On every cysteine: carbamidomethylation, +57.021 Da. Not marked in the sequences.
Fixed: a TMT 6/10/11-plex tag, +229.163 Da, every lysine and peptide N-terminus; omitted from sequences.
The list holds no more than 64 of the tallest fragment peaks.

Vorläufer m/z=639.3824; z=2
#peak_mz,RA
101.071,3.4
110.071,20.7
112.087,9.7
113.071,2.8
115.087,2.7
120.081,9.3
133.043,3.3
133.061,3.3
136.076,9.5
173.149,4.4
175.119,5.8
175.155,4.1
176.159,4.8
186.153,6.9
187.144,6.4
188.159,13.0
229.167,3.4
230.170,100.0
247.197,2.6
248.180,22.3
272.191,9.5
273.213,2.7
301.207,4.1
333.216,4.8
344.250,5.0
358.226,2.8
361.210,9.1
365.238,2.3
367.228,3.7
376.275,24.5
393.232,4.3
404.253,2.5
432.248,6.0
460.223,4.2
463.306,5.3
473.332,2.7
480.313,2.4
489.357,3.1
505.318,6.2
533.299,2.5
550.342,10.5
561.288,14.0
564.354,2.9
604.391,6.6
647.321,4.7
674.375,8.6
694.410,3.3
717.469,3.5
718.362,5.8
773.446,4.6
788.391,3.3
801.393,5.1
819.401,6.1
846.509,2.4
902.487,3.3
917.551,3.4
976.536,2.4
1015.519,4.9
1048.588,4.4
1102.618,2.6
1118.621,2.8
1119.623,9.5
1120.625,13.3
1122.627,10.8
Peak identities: y1 +K 376.275 | y2 +E 505.318 | y3 +V 604.391 | y4 +I 717.469 | y5 +E 846.509 | y6 +A 917.551 | b1 +M 361.210 | b2 +A 432.248 | b3 +E 561.288 | b4 +I 674.375 | b5 +V 773.446 | b6 +E 902.487 | a1 333.216 | a2 404.253 | a3 533.299 | whole tag 230.170
Peptide: MAEIVEK, probability 99%
Formula: C51[13C]8H102N10[15N]2O16S
Cleavages seen: 6 of 6
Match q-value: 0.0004
Protein match: Apolipoprotein B (APOB, E1BNR0)
Residues: 2377-2383
Species: Bos taurus
Neutral mass: 1276.750 Da
Order not fixed by the main ion series: none

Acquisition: The sample analysed here came from Bos taurus. Conditions of this sample: strain: Holstein; material: blood plasma. Proteins were subjected to digestion with trypsin. Acquired on Q Exactive Plus.